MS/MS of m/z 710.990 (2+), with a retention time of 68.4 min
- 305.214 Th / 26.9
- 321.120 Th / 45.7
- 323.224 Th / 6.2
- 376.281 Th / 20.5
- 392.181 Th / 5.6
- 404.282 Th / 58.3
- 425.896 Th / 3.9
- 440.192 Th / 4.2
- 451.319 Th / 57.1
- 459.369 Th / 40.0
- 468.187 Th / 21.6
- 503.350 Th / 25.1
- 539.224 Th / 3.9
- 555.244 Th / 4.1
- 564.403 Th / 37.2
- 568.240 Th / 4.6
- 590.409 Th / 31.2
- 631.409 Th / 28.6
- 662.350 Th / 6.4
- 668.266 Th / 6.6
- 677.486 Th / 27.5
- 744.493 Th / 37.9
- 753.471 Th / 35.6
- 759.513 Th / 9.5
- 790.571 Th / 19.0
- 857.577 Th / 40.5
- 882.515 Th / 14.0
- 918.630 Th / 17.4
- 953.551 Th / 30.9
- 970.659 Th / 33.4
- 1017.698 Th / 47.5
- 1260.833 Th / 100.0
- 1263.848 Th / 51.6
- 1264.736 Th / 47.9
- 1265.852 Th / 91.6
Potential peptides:
#1 (+304.21)-VVQILLK(+304.21) | 0.75
#2 (+304.21)-VVQLLLK(+304.21) | 0.10
#3 (+304.21)-VVQILIK(+304.21) | 0.10
Precursor neutral mass: 1419.965 Da
Peaks accounted for (top candidate): 404.282 = b1; 451.319 = y1; 1017.698 = y6; 857.577 = b5; 744.493 = b4; 564.403 = y2; 970.659 = b6; 631.409 = b3; 677.486 = y3; 305.214 = intact tag; 503.350 = b2; 790.571 = y4; 918.630 = y5

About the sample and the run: Organism: Homo sapiens. Sample conditions: run type: fraction series; extract: whole proteome (no phospho-enrichment); tmt channels: vehicle (DMSO) or ALK inhibitor (AL1), monoculture or coculture with fibroblasts, 4 replicates each; fraction: 12. Digest: trypsin. Recorded on Q Exactive.